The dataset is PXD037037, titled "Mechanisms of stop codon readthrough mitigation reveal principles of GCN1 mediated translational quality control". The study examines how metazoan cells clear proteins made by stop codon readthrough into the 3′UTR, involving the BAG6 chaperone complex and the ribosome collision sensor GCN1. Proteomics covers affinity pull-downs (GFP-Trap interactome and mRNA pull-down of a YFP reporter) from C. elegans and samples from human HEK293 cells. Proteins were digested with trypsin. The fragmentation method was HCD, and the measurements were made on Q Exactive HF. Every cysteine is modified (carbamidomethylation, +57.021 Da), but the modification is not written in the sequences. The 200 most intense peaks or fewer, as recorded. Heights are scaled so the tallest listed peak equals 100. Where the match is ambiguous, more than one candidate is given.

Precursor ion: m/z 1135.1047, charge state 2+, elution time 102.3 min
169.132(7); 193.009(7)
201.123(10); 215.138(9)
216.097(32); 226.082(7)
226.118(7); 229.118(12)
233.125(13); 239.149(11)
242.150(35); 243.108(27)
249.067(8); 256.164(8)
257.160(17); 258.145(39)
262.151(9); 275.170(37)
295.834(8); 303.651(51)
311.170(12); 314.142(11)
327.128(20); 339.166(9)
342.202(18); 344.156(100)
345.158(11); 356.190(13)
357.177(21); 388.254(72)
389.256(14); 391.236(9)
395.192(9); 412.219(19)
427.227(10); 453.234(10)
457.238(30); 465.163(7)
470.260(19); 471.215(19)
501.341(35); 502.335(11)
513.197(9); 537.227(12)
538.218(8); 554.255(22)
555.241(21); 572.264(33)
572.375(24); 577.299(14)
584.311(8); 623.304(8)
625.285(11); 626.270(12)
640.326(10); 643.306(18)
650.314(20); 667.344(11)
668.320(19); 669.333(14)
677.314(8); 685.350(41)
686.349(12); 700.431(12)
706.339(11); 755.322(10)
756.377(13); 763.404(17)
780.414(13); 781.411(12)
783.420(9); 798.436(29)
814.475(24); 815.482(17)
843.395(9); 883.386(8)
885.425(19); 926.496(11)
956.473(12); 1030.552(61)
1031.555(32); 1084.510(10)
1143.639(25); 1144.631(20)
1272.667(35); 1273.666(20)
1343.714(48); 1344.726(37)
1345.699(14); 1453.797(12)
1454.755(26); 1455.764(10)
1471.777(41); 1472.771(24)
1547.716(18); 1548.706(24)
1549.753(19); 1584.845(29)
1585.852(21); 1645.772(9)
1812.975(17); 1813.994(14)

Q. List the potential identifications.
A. TNQIDLLQAEISENQAIIQK, 0.99

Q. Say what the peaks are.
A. 201.12 [int. IS]; 216.10 [b2+]; 229.12 [int. ID]; 242.15 [int. QI]; 243.11 [int. NQ]; 257.16 [y2-H2O+]; 258.15 [y2-NH3+]; 275.17 [y2+]; 314.14 [int. NQA]; 327.13 [b3-NH3+]; 342.20 [int. IDL]; 344.16 [b3+]; 345.16 [b3+ isotope]; 356.19 [int. NQI]; 357.18 [int. QID]; 388.25 [y3+]; 389.26 [y3+ isotope]; 427.23 [int. NQAI]; 457.24 [b4+]; 470.26 [int. QIDL]; 501.34 [y4+]; 554.26 [b5-H2O+]; 555.24 [b5-NH3+]; 572.26 [b5+]; 572.38 [y5+]; 667.34 [b6-H2O+]; 668.32 [b6-NH3+]; 685.35 [b6+]; 686.35 [b6+ isotope]; 700.43 [y6+]; 780.41 [b7-H2O+]; 781.41 [b7-H2O+ isotope]; 798.44 [b7+]; 814.48 [y7+]; 815.48 [y7+ isotope]; 926.50 [b8+]; 1030.55 [y9+]; 1031.56 [y9+ isotope]; 1143.64 [y10+]; 1272.67 [y11+]; 1273.67 [y11+ isotope]; 1343.71 [y12+]; 1344.73 [y12+ isotope]; 1454.76 [y13-NH3+]; 1455.76 [y13-NH3+ isotope]; 1471.78 [y13+]; 1472.77 [y13+ isotope]; 1584.85 [y14+]; 1585.85 [y14+ isotope]; 1812.98 [y16+]; 1813.99 [y16+ isotope]